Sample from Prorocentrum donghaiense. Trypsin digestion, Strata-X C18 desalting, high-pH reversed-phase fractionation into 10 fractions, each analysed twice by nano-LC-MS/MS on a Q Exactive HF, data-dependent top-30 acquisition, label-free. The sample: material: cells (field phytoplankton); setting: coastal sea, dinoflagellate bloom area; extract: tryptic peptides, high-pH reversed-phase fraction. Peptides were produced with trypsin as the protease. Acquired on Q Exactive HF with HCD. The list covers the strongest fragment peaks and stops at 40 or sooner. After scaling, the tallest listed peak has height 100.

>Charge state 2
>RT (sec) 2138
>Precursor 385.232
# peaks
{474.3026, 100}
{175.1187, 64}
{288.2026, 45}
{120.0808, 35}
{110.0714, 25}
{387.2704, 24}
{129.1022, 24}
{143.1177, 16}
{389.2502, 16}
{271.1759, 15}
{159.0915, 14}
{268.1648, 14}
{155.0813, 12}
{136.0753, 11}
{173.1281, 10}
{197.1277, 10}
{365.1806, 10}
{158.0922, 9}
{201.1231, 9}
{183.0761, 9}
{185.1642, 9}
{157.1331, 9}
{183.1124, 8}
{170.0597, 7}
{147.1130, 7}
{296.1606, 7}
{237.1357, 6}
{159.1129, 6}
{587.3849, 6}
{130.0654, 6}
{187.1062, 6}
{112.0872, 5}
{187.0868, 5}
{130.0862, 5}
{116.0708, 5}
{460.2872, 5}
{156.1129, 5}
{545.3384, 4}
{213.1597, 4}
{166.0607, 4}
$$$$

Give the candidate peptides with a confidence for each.
(pyro)-QALSVLR
Confidence: almost certain

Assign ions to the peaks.
474.30 y(4), 175.12 y(1), 288.20 y(2), 387.27 y(3), 271.18 y(2)-NH3, 268.16 a(3), 155.08 a(2), 173.13 int LS-CO, 365.18 b(4)-H2O, 158.09 y(1)-NH3, 201.12 int LS, 183.08 b(2), 185.16 int VL-CO, 183.11 int LS-H2O, 296.16 b(3), 159.11 int SV-CO, 587.38 y(5), 187.11 int SV, 112.09 imm(R-NH3), 213.16 int VL